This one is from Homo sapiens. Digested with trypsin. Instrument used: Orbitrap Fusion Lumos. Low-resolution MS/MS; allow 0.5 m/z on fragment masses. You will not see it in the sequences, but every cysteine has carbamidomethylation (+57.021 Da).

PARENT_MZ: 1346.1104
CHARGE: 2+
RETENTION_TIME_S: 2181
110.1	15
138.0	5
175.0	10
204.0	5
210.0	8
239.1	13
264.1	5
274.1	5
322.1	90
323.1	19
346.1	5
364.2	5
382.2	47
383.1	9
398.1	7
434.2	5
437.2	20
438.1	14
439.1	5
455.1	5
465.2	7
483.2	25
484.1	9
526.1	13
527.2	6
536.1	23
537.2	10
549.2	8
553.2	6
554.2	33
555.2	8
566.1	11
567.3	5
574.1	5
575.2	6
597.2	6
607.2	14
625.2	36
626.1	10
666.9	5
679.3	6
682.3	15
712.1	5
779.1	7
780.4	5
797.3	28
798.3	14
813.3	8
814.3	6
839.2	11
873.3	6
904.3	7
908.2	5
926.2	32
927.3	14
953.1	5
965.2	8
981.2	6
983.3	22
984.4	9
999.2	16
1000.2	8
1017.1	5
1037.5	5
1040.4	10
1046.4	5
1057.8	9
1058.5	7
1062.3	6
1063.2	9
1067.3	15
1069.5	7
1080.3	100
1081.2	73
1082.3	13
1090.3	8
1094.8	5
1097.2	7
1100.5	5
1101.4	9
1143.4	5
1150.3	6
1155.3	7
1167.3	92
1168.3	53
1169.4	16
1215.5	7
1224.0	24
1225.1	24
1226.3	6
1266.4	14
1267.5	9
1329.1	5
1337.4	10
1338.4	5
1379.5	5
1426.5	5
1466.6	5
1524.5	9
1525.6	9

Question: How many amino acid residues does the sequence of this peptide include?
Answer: 26 residues in total.

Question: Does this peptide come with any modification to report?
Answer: No, none to report.

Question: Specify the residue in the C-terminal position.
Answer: Arginine (R)

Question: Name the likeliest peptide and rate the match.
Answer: LMHTAAGDEGGGQSLVSPGSCLEDFR - very high

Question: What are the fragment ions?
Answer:
* 175.0 = y1
* 322.1 = y2
* 437.2 = y3
* 566.1 = y4
* 679.3 = y5
* 839.2 = y6
* 1080.3 = y9
* 1167.3 = y10
* 1266.4 = y11
* 1379.5 = y12
* 1466.6 = y13
* 1224.0 = y24(2+)
* 382.2 = b3
* 483.2 = b4
* 554.2 = b5
* 625.2 = b6
* 682.3 = b7
* 797.3 = b8
* 1040.4 = b11
* 1524.5 = b16
* 549.2 = y4-NH3
* 1062.3 = y9-H2O
* 364.2 = b3-H2O
* 465.2 = b4-H2O
* 536.1 = b5-H2O
* 607.2 = b6-H2O
* 455.1 = a4
* 526.1 = a5
* 597.2 = a6
* 926.2 = y7 or b9
* 983.3 = y8 or b10
* 110.1 = imm(H)
* 383.1 = b3 iso1
* 484.1 = b4 iso1
* 537.2 = b5-H2O iso1
* 555.2 = b5 iso1
* 567.3 = y4 iso1
* 626.1 = b6 iso1
* 798.3 = b8 iso1
* 1081.2 = y9 iso1
* 1168.3 = y10 iso1
* 1267.5 = y11 iso1
* 1525.6 = b16 iso1

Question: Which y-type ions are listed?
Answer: y1, y2, y3, y4, y5, y6, y9, y10, y11, y12, y13 and y24.

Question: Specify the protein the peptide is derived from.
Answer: Collagen alpha-2(IV) chain (COL4A2, P08572), residues 1626 to 1651.

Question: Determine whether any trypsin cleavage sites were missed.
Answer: It has none.